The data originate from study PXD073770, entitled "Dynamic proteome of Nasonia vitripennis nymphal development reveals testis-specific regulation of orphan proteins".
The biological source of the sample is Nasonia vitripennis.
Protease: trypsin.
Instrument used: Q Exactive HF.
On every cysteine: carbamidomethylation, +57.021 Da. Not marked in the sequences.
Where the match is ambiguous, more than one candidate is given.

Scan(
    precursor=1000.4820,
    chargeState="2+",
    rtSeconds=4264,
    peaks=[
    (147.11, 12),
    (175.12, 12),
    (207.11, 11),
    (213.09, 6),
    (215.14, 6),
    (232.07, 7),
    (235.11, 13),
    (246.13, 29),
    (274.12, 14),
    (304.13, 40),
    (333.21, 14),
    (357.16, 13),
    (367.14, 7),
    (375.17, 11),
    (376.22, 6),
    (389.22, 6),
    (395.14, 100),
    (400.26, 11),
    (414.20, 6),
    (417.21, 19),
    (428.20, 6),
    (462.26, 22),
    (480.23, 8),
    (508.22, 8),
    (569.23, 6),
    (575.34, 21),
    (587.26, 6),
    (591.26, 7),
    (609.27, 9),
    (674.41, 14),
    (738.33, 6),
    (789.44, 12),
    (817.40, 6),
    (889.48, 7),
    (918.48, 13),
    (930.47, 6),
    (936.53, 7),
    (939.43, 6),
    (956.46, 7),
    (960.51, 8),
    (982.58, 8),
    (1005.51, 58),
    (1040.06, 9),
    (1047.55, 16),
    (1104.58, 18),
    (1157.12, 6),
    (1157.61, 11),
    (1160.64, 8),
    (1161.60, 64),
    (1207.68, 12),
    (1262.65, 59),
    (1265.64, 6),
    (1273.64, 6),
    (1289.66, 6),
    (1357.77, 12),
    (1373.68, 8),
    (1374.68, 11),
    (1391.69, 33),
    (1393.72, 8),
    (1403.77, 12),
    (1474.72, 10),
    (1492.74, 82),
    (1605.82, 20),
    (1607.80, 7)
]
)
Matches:
  YACITETGVSEDVIESVK: near certain, 99%
Chemical formula: C85H138N20O33S
Calculated monoisotopic mass: 1998.9456 Da
Error: +1.9 ppm
Intensity explained: 70%
Cleavages seen: 15 of 17
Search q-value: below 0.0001
Source protein: Putative odorant binding protein 18 (OBP18, G8B1M3)
Protein positions: 32-49
Organism: Nasonia vitripennis
Observed mass: 1998.949 Da
Residues whose order the peaks leave open: Y1-A2, S16-V17
Fragment assignments: 147.11: y1, 333.21: y3, 462.26: y4, 575.34: y5, 674.41: y6, 789.44: y7, 918.48: y8, 1005.51: y9, 1104.58: y10, 1161.60: y11, 1262.65: y12, 1391.69: y13, 1492.74: y14, 1605.82: y15, 235.11: b2, 395.14: b3, 508.22: b4, 609.27: b5, 1373.68: y13-H2O, 1474.72: y14-H2O, 591.26: b5-H2O, 207.11: a2, 367.14: a3, 480.23: a4, 215.14: int(IT), 232.07: int(AC), 246.13: int(CI-CO), 274.12: int(CI), 357.16: int(CIT-H2O), 375.17: int(CIT), 1374.68: y13-H2O isotope